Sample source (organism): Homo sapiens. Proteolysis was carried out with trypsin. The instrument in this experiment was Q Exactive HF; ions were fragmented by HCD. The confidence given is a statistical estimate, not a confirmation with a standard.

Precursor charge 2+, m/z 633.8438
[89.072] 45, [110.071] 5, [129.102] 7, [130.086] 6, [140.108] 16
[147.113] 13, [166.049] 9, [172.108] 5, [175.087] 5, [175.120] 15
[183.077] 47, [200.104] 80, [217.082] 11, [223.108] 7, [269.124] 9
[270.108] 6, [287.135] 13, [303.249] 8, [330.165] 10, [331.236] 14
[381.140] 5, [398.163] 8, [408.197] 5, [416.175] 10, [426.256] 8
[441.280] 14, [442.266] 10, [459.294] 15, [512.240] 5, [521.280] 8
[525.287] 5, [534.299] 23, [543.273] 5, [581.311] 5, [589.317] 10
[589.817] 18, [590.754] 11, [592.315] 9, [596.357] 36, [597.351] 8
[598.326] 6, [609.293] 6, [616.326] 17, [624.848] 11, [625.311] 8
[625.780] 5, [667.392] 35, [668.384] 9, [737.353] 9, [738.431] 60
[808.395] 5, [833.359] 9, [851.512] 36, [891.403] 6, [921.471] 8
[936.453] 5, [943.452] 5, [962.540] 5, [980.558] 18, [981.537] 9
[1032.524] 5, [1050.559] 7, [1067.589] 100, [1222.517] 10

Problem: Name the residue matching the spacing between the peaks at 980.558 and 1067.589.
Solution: It works out to 87.031, which fits serine (S) (residue mass 87.032).

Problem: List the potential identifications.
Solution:
#1 AQSELAAHQK[+56.0262]K (90%)

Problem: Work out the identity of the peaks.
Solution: y1 +K = 147.11 | y2 +K[+56.0262] = 331.24 | y3 +Q = 459.29 | y4 +H = 596.36 | y5 +A = 667.39 | y6 +A = 738.43 | y7 +L = 851.51 | y7^2+ = 426.26 | y8 +E = 980.56 | y9 +S = 1067.59 | y9^2+ = 534.30 | y10^2+ +Q = 598.33 | b2 +AQ = 200.10 | b3 +S = 287.14 | b4 +E = 416.18 | b8 = 808.40 | b9 +Q = 936.45 | y1-H2O = 129.10 | y1-NH3 = 130.09 | y3-H2O = 441.28 | y3-NH3 = 442.27 | y8-H2O = 962.54 | y9-NH3 = 1050.56 | y9-H2O^2+ = 525.29 | y10-H2O^2+ = 589.32 | y10-NH3^2+ = 589.82 | b2-NH3 = 183.08 | b3-H2O = 269.12 | b3-NH3 = 270.11 | b4-H2O = 398.16 | b5-NH3 = 512.24 | a2 = 172.11 | precursor-H2O^2+ = 624.85 | int(SE) = 217.08 | int(SEL) = 330.17 | immonium H = 110.07